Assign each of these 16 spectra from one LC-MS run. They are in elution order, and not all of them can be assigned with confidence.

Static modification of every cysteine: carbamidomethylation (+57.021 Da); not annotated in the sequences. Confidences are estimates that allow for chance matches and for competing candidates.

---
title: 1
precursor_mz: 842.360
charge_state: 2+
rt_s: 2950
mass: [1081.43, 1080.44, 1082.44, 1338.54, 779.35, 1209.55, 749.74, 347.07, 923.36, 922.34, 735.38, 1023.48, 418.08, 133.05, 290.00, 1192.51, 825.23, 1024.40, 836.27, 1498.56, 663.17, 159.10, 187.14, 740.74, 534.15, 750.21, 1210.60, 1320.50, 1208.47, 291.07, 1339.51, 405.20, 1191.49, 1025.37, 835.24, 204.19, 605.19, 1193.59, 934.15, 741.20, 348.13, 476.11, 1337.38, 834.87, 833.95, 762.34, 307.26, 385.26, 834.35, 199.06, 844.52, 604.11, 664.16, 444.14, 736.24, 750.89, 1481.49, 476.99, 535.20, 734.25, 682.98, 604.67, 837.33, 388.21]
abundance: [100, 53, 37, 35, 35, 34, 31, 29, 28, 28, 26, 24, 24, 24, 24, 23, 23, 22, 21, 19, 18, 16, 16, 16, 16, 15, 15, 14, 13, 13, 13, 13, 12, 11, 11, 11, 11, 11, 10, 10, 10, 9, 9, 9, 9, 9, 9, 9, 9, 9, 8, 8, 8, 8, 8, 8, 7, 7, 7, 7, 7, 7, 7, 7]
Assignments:
y2	204.19
y3	291.07
y4	405.20
y5	534.15
y6	663.17
y8	835.24
y8 2+	418.08
y9	922.34
y10	1023.48
y11	1080.44
y12	1208.47
y12 2+	605.19
y13	1337.38
y14 2+	749.74
b2	187.14
b3	347.07
b4	476.11
b5	604.11
b7	762.34
y4-NH3	388.21
y12-NH3	1191.49
y13-NH3	1320.50
a2	159.10
y5 iso1	535.20
y6 iso1	664.16
Possible peptides:
1. SVCEQGTSTAEQ[Deamidated]NSGK (strong)
2. SVCEQGTSTAEQN[Deamidated]SGK (very weak)
Same sequence; the site is what is uncertain.
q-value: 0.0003

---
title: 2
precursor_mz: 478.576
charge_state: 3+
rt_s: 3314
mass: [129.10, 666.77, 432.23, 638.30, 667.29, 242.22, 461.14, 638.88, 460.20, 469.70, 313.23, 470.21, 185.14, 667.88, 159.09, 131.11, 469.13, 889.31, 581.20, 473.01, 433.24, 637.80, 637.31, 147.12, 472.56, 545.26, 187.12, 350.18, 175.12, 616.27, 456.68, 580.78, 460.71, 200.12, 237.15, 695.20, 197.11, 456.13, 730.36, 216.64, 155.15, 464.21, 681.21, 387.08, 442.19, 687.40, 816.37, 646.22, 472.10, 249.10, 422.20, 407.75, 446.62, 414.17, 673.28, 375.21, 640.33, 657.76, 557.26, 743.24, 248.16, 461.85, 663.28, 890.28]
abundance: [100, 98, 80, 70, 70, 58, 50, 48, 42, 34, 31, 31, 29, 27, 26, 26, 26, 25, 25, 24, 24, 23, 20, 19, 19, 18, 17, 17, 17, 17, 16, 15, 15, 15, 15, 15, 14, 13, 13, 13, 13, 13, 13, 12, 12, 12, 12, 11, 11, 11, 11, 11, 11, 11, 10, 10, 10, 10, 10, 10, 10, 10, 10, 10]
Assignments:
y1	147.12
y2	248.16
y4	432.23
y5	545.26
y6	616.27
y7	687.40
y8	816.37
y11 2+	581.20
y12 2+	638.30
y13 2+	666.77
b2	159.09
b9	889.31
y1-H2O	129.10
a2	131.11
y4 iso1	433.24
b9 iso1	890.28
Possible peptides:
1. TGN[Deamidated]SEKEAALPSTK (strong)
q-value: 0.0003; Protein match: Pre-mRNA 3'-end-processing factor FIP1 (Fip1l1, Q9D824); Organism: Mus musculus

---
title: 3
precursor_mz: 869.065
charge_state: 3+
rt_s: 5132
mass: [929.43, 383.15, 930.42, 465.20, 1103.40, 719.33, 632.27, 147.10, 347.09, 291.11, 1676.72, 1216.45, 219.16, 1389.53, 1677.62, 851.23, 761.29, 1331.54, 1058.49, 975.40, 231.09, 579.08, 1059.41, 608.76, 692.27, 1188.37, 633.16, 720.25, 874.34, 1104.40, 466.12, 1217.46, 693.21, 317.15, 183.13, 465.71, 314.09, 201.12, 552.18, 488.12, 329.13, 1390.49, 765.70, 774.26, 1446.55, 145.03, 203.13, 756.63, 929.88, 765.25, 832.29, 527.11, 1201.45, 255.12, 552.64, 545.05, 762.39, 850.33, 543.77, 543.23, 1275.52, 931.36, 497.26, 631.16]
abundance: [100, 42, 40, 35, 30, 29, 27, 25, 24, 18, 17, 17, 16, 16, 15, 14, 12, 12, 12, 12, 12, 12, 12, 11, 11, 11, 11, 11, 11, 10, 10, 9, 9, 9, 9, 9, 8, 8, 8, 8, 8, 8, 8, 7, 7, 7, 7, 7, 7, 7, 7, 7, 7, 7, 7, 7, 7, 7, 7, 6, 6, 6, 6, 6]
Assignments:
y1	147.10
y6	632.27
y6 2+	317.15
y7	719.33
y8	832.29
y9	929.43
y9 2+	465.20
y10	1058.49
y13	1389.53
b2	231.09
b5	631.16
b7	874.34
b8	975.40
b8 2+	488.12
b9	1103.40
b9 2+	552.18
b10	1216.45
b10 2+	608.76
b11	1331.54
b12	1446.55
b13 2+	774.26
b14	1676.72
b13-H2O 2+	765.25
a2	203.13
y6 iso1	633.16
y7 iso1	720.25
b9 iso1	1104.40
b10 iso1	1217.46
y13 iso1	1390.49
b14 iso1	1677.62
Possible peptides:
1. TEEDRENTQIDDTEPLSPVSN[Deamidated]SK (strong)
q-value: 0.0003

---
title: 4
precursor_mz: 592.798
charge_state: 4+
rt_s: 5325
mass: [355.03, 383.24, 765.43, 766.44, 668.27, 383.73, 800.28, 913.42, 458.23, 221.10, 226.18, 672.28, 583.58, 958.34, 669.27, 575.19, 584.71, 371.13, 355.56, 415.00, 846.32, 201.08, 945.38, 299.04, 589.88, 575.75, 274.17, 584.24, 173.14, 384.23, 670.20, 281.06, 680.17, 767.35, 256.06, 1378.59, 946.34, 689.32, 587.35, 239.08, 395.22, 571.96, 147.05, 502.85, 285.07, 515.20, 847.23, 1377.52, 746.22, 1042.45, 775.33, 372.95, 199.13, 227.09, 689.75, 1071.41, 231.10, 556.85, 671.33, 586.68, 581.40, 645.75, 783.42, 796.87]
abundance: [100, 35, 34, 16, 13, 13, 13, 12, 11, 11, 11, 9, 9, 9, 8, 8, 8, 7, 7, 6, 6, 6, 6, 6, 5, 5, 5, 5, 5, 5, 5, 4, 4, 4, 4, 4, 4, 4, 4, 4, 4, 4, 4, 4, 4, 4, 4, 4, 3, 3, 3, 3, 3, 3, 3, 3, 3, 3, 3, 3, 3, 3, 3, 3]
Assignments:
y4	458.23
y6	668.27
y7	765.43
y7 2+	383.24
y15 2+	796.87
b2	201.08
b7	775.33
b8	846.32
b9	945.38
b12 2+	645.75
b13	1377.52
a2	173.14
y7 iso1	766.44
b8 iso1	847.23
b9 iso1	946.34
Possible peptides:
1. AETTEKDAVTEDSPQPPLPSVR picked at isotope +1 (very strong)
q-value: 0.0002

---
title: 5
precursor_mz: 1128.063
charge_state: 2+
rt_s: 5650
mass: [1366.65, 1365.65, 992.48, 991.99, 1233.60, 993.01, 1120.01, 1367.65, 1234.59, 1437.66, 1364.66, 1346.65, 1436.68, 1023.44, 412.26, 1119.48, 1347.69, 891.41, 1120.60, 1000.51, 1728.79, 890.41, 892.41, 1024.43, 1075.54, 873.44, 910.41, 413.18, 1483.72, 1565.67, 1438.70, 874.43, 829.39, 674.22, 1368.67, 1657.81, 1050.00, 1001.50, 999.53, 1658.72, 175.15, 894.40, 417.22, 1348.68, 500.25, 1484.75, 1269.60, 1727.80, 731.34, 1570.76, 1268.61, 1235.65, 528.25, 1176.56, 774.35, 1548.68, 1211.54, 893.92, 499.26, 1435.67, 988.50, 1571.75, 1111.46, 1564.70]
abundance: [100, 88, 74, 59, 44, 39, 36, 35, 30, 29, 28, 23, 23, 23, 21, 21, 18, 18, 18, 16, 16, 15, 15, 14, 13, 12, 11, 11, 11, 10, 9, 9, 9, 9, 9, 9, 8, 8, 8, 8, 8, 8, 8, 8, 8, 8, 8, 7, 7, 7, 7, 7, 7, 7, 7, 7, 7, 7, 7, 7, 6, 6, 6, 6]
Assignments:
y4	412.26
y5	499.26
y7	774.35
y9	999.53
y11	1211.54
y12	1268.61
y13	1365.65
y14	1436.68
y15	1564.70
y16	1727.80
b5	528.25
b8	890.41
b6-NH3	674.22
b8-NH3	873.44
a5	500.25
a16	1728.79
p-NH3 2+	1120.01
Possible peptides:
1. TQQGLYQAPGPN[Deamidated]PQFQSPPAK (weak)
2. TQQGLYQAPGPNPQ[Deamidated]FQSPPAK (very weak)
3. TQQGLYQAPGPNPQFQ[Deamidated]SPPAK (very weak)
Same sequence; the site is what is uncertain.
Protein match: Breast cancer anti-estrogen resistance protein 1 (Bcar1, Q61140); Organism: Mus musculus

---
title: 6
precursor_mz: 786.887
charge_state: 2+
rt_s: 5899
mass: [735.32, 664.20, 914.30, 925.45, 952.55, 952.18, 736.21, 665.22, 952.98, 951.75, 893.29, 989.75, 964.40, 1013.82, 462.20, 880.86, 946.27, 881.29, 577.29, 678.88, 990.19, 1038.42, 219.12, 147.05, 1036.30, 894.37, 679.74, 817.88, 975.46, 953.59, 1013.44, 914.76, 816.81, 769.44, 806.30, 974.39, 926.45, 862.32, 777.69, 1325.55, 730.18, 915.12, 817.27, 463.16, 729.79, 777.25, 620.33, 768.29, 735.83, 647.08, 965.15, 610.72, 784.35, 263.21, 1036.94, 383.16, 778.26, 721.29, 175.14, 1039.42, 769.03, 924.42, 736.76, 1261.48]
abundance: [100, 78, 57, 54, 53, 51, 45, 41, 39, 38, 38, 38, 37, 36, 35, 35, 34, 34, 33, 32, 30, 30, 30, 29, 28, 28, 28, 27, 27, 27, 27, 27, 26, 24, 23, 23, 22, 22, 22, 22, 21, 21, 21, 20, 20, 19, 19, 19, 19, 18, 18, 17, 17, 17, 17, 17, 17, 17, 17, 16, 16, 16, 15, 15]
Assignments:
y1	147.05
y6	620.33
y9	925.45
y10	1038.42
y13	1325.55
b6	647.08
b8	881.29
b9	952.55
a2	219.12
a9	924.42
p-H2O 2+	777.25
y9 iso1	926.45
y10 iso1	1039.42
Possible peptides:
1. VFDTALSM[Oxidation]AGSSELK picked at isotope +1 (weak)

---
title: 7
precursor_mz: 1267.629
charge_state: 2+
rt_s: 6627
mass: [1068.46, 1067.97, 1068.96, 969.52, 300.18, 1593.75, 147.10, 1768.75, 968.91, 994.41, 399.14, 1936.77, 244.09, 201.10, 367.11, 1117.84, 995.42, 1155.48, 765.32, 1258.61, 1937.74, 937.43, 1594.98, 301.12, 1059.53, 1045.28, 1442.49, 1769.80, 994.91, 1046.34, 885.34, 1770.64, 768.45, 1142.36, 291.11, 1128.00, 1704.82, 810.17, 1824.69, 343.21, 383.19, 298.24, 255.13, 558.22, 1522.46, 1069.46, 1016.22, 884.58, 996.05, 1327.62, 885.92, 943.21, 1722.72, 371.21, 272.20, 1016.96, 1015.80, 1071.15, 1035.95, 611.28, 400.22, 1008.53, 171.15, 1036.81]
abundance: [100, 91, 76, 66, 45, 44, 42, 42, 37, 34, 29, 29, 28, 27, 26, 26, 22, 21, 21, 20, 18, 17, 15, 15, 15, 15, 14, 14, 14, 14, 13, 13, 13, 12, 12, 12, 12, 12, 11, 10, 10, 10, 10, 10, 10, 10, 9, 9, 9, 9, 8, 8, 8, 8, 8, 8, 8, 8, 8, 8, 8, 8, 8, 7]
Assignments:
y1	147.10
y2	244.09
y3	343.21
y5	558.22
y7	768.45
y9	994.41
y12	1327.62
y13	1442.49
y16	1768.75
y16 2+	885.34
y18	1936.77
y18 2+	968.91
y20 2+	1068.46
y21 2+	1117.84
b2	201.10
b3	300.18
b4	399.14
b8	765.32
b15-NH3	1522.46
a3	272.20
a4	371.21
b4 iso1	400.22
y16 iso1	1769.80
y18 iso1	1937.74
Possible peptides:
1. AEVVPTPAPQTDAM[Oxidation]DPEPLSQVPK picked at isotope +1 (very strong)
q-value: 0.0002; Protein match: 28S rRNA (cytosine-C(5))-methyltransferase (Nsun5, Q8K4F6); Organism: Mus musculus

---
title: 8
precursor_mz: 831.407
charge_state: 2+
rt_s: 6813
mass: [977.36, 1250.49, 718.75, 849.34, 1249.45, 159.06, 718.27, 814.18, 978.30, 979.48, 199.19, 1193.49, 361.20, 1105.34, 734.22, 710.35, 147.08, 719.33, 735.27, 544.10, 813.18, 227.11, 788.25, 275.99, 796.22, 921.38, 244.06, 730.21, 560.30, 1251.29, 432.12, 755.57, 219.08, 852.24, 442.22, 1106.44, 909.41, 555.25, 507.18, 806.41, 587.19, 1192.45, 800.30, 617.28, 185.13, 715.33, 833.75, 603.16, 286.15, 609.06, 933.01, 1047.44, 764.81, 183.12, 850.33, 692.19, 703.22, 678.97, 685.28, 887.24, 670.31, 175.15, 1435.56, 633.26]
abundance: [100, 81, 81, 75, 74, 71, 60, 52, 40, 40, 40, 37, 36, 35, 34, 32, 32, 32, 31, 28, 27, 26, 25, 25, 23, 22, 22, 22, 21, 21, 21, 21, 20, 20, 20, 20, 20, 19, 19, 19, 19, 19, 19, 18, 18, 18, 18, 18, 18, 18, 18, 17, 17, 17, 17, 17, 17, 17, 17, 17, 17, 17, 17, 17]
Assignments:
y1	175.15
y2	361.20
y3	432.12
y4	560.30
y6	734.22
y7	849.34
y9	977.36
y10	1105.34
y11	1192.45
y12	1249.45
y13	1435.56
y13 2+	718.75
b2	227.11
b6	685.28
b8-NH3	796.22
a2	199.19
a4	442.22
imm. W	159.06
y7 iso1	850.33
y9 iso1	978.30
y10 iso1	1106.44
Possible peptides:
1. LLWGSQGAN[Deamidated]SSQAWR (moderate)
2. LLWGSQGANSSQ[Deamidated]AWR (very weak)
Same sequence; the site is what is uncertain.
Protein match: SH2 domain-containing protein 3C (Sh2d3c, Q9QZS8); Organism: Mus musculus

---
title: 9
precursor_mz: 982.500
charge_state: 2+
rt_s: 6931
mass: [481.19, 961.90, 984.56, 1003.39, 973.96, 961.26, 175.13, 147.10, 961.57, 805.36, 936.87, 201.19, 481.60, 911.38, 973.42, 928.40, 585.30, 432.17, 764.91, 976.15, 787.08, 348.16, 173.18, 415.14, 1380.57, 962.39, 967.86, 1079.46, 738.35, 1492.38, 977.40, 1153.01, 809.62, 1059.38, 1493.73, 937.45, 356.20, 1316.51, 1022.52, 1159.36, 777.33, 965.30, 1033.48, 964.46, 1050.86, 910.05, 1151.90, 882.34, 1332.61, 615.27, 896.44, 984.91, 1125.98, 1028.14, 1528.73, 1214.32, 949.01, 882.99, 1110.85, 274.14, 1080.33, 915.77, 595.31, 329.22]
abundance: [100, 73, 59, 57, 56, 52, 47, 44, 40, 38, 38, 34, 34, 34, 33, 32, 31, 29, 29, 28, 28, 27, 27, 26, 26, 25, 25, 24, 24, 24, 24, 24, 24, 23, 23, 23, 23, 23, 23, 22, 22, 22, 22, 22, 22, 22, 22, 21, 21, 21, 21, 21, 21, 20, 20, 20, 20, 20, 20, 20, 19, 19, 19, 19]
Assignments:
y1	175.13
y3	432.17
y4	595.31
y6	805.36
y7	961.26
y14 2+	882.34
b2	201.19
b3	348.16
b6	615.27
b9	1003.39
y3-NH3	415.14
y8-NH3	1059.38
y10-NH3	1332.61
y12-NH3	1528.73
a2	173.18
p-H2O 2+	973.96
Possible peptides:
1. SLFAPVCLDRPIYPCR (very strong)
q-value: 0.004

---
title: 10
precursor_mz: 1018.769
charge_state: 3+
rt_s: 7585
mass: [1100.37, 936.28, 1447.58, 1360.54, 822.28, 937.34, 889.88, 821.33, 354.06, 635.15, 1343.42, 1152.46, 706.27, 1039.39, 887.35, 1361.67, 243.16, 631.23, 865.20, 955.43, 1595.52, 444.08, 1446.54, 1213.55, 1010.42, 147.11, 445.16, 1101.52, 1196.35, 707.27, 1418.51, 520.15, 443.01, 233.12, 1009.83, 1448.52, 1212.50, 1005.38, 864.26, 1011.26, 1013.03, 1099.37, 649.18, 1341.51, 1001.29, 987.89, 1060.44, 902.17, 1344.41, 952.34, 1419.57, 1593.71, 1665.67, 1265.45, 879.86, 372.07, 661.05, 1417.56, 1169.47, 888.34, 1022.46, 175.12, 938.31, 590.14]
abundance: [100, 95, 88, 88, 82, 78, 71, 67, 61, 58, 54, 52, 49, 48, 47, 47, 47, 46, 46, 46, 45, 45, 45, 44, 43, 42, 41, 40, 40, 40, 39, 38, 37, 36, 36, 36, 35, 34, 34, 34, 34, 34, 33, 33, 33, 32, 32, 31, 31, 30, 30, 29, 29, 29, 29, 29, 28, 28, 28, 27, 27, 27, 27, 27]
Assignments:
y1	147.11
y3 2+	175.12
y5	520.15
y6	635.15
y7	706.27
y9	864.26
y11	1022.46
y13	1196.35
y14	1343.42
y18 2+	879.86
y19 2+	936.28
b6	649.18
b20 2+	1060.44
b4-NH3	372.07
b6-H2O	631.23
p-H2O 3+	1013.03
y14 iso1	1344.41
Possible peptides:
1. GSDELFSTCVSNGPFIM[Oxidation]SSSASAAN[Deamidated]GNDSK (strong)
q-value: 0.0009; Protein match: Polypyrimidine tract-binding protein 1 (Ptbp1, P17225); Organism: Mus musculus

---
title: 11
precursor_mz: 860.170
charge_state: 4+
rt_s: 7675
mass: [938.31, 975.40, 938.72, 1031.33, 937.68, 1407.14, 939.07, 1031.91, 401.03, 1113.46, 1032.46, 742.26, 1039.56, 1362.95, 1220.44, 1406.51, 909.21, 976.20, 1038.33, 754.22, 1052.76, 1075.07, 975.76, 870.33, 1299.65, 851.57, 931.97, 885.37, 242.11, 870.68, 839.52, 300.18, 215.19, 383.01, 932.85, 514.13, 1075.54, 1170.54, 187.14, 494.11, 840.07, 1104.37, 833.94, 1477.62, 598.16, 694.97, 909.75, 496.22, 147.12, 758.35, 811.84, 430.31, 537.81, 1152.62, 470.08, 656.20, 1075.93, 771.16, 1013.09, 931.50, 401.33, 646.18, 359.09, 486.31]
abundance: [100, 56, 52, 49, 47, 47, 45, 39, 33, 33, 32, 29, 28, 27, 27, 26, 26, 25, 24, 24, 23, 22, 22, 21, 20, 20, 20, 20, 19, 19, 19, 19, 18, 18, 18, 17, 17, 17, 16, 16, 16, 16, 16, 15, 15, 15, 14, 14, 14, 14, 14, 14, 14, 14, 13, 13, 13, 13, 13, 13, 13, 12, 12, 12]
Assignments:
y1	147.12
y6	758.35
y17 2+	1031.33
y18 2+	1113.46
y20 2+	1220.44
y21 3+	851.57
y22 3+	870.68
y23 2+	1362.95
y24 2+	1406.51
y24 3+	937.68
y25 3+	975.40
y28 3+	1075.54
b2	215.19
b4	401.03
b5	514.13
y10-H2O	1170.54
y11-H2O	1299.65
b5-H2O	496.22
a2	187.14
a5	486.31
Possible peptides:
1. ITADLLSN[Deamidated]GIDVYPQKEFDEDAEDRLVNEK (weak)
2. ITADLLSNGIDVYPQKEFDEDAEDRLVN[Deamidated]EK (very weak)
3. ITADLLSNGIDVYPQ[Deamidated]KEFDEDAEDRLVNEK (very weak)
Same sequence; the site is what is uncertain.

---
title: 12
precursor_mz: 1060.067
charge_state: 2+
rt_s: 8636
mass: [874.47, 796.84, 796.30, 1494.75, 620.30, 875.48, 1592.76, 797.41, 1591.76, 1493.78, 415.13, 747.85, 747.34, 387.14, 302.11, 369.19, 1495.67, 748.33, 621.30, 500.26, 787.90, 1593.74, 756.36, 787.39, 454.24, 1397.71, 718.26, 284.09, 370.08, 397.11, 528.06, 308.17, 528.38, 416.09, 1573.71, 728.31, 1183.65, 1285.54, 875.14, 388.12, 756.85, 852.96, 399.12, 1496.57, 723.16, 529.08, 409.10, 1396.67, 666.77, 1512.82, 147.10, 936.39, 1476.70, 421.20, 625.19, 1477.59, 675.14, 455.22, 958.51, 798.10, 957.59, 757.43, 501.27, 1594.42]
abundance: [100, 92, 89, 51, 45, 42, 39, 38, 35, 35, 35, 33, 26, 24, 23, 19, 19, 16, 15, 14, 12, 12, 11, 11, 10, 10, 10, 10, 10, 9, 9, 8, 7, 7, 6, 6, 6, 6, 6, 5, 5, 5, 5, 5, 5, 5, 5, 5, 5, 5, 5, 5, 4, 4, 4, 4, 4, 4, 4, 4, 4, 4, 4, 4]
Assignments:
y1	147.10
y4	454.24
y8	874.47
y11	1183.65
y13	1397.71
y14	1494.75
y14 2+	747.85
y15	1591.76
y15 2+	796.84
y16 2+	852.96
b3	302.11
b4	415.13
b5	528.06
b6	625.19
b9	936.39
y9-H3PO4	957.59
y14-H3PO4	1396.67
y14-H2O	1476.70
y15-H3PO4	1493.78
y15-H2O	1573.71
y15-H2O 2+	787.39
b3-H2O	284.09
a4	387.14
a5	500.26
b4-H2O or y3	397.11
b4 iso1	416.09
y4 iso1	455.22
y14-H2O iso1	1477.59
y14 iso1	1495.67
y15 iso1	1592.76
Possible peptides:
1. EGDIIPPLTGAT[Phospho]PPLIGHLK (strong)
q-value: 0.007

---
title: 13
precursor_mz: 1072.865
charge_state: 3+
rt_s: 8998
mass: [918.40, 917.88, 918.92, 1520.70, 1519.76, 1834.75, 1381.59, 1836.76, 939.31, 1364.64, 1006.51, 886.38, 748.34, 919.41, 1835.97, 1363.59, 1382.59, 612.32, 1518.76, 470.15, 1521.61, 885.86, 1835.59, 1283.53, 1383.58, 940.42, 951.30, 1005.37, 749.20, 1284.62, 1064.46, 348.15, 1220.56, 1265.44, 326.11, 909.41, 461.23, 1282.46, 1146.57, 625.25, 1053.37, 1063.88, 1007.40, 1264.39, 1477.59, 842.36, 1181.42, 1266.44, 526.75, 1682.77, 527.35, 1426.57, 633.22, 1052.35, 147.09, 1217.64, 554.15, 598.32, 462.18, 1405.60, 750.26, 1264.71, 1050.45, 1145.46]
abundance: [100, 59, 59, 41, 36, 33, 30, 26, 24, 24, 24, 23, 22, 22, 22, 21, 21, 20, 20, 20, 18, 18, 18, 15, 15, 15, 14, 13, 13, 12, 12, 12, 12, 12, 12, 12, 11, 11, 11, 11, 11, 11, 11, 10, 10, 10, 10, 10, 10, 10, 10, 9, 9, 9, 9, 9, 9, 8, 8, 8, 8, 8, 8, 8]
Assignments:
y8	1006.51
y12	1426.57
y16	1834.75
y16 2+	918.40
b8	939.31
b8 2+	470.15
b9	1052.35
b9 2+	526.75
b10	1181.42
b11	1282.46
b12	1381.59
b11-NH3	1265.44
b12-H2O	1363.59
b12-NH3	1364.64
b16-H2O 2+	886.38
y16-NH3 2+ or y16-H2O 2+	909.41
b8 iso1	940.42
y8 iso1	1007.40
b11-NH3 iso1	1266.44
b12 iso1	1382.59
y16 iso1	1835.59
Possible peptides:
1. HLDCDANLLETVPPDVGSM[Oxidation]ESLELLYLR picked at isotope +1 (weak)
2. HLDCDANLLETVP[Oxidation]PDVGSMESLELLYLR picked at isotope +1 (very weak)
3. HLDCDANLLETVPP[Oxidation]DVGSMESLELLYLR picked at isotope +1 (very weak)
Same sequence; the site is what is uncertain.
Protein match: Leucine-rich repeat-containing protein 40 (Lrrc40, Q9CRC8); Organism: Mus musculus

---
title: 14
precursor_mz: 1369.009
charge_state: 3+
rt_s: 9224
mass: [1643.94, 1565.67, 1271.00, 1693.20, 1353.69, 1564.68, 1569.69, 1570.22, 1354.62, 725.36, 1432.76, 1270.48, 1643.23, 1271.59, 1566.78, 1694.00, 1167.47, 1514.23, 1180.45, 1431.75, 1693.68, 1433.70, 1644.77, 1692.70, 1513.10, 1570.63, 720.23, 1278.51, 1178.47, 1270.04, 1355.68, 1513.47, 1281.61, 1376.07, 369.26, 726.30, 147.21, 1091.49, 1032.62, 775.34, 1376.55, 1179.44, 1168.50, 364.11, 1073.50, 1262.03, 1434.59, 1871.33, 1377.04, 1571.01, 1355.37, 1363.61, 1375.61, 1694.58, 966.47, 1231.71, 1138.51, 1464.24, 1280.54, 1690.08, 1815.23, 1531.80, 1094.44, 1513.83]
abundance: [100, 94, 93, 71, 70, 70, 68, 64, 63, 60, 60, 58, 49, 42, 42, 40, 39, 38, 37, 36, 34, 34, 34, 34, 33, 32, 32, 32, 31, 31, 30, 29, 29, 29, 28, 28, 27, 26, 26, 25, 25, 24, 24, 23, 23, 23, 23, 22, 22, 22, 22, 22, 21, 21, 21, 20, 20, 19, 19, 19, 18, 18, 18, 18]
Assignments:
y3	364.11
y6	720.23
y8	966.47
y10	1178.47
y23 2+	1270.48
y25 2+	1376.07
y30 2+	1690.08
b3	369.26
b6	725.36
b10	1167.47
b11	1353.69
b13	1564.68
b27 2+	1513.10
b28 2+	1569.69
b29 2+	1643.23
b30 2+	1692.70
b6 iso1	726.30
b10 iso1	1168.50
b11 iso1	1354.62
Possible peptides:
1. RVLPCVPSEEWPNPPTLQEAGLSHTEVLFVQDLTDE picked at isotope +2 (moderate)
2. RVLPCVPSEEWPN[Deamidated]PPTLQEAGLSHTEVLFVQDLTDE picked at isotope +1 (very weak)
3. RVLPCVPSEEWPNPPTLQ[Deamidated]EAGLSHTEVLFVQDLTDE picked at isotope +1 (very weak)
Either deamidation, or the instrument picked a heavier isotope.
Protein match: FAS-associated factor 2 (Faf2, Q3TDN2); Organism: Mus musculus

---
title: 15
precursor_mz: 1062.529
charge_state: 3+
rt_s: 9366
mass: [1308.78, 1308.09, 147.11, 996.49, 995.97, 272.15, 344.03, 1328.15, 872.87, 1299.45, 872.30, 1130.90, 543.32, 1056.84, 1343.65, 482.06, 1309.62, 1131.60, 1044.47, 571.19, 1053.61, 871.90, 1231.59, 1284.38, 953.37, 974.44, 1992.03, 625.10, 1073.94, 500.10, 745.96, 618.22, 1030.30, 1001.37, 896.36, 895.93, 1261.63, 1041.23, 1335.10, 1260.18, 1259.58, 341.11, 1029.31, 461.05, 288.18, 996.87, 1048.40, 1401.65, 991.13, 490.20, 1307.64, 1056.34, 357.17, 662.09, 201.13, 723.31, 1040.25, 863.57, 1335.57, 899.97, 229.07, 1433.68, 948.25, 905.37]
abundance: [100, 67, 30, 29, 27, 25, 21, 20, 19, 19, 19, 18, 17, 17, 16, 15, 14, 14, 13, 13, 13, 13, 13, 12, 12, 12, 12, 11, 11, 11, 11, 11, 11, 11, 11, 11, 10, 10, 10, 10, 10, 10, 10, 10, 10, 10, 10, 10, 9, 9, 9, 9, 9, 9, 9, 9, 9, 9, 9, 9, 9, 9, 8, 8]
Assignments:
y3	490.20
y4	618.22
y16 2+	996.49
y18 2+	1073.94
y19 2+	1130.90
y21 2+	1231.59
y22 2+	1259.58
y23 2+	1308.09
y24 2+	1343.65
y24 3+	896.36
y25 2+	1401.65
b3	272.15
b5	500.10
b6	571.19
y10-NH3	1307.64
a4	357.17
a6	543.32
p-H2O 3+	1056.84
Possible peptides:
1. GVDLDAPGSINGVPLLEVDLDSFEDKPW[Dioxidation]R (weak)

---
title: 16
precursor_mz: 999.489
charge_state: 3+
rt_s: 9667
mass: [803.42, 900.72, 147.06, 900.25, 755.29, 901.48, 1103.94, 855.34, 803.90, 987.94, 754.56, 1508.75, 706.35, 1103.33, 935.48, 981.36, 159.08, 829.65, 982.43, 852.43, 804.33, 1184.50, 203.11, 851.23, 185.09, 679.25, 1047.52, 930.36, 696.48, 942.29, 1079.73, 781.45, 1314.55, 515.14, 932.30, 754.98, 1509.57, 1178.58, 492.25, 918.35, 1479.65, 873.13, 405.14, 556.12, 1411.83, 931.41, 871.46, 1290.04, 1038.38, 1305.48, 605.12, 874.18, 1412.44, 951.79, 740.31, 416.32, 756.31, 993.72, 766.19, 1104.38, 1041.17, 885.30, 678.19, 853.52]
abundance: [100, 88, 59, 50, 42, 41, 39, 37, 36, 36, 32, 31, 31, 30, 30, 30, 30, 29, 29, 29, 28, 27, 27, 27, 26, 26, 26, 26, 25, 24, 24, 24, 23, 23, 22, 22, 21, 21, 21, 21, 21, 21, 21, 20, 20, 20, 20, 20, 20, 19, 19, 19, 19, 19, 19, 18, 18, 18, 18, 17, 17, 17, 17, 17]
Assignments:
y9	930.36
y13	1314.55
y14	1411.83
y14 2+	706.35
y15	1508.75
y15 2+	755.29
y16 2+	803.42
y17 2+	852.43
y18 2+	900.72
y24 2+	1290.04
b3	416.32
b4	515.14
b5	678.19
b7	935.48
b7-NH3	918.35
b9-NH3	1178.58
imm. W	159.08
y15 iso1	1509.57
Possible peptides:
1. DNWVYWAM[Oxidation]LPPPPPPLSSPVAGSEQSR picked at isotope +2 (strong)
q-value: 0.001; Protein match: FMR1-interacting protein NUFIP1 (Nufip1, Q9QXX8); Organism: Mus musculus

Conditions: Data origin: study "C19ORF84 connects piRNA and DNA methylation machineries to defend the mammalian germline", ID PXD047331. Sample source (organism): Mus musculus. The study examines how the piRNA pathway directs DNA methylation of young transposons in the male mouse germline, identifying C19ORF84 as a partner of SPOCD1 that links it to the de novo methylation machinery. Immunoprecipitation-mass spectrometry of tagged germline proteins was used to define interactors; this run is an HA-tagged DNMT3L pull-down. Digest: trypsin. Instrument: Orbitrap Fusion Lumos; fragmentation: HCD. Fragment m/z values are accurate only to about 0.5.